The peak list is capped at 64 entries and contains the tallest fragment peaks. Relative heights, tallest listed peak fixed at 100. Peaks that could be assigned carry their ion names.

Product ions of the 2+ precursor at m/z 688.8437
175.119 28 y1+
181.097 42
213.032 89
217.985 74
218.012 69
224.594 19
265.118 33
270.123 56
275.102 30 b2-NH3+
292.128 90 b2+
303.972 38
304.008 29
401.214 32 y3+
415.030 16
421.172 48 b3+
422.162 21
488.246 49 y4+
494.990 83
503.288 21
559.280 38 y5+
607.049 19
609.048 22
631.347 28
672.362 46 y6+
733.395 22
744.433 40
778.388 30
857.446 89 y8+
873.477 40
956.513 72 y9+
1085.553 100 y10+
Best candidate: YQEVGQLASPER (99%)
Modifications: none
Elemental formula: C59H93N17O21
Monoisotopic mass: 1375.6732 Da
Explained intensity: 44%
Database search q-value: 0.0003
From protein: Potassium voltage-gated channel subfamily B member 2 (kcnb2a, A0A8M2BAM8)
Residues: 504-515
Organism: Danio rerio

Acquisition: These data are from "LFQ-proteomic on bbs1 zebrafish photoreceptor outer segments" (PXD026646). Source species: Danio rerio. Conditions of this sample: material: photoreceptor outer segments (retina); genotype: wild type sibling; time: adult, 5 months; extract: sucrose gradient enriched outer segments. Proteins were proteolysed with trypsin. Instrument: Q Exactive HF, HCD.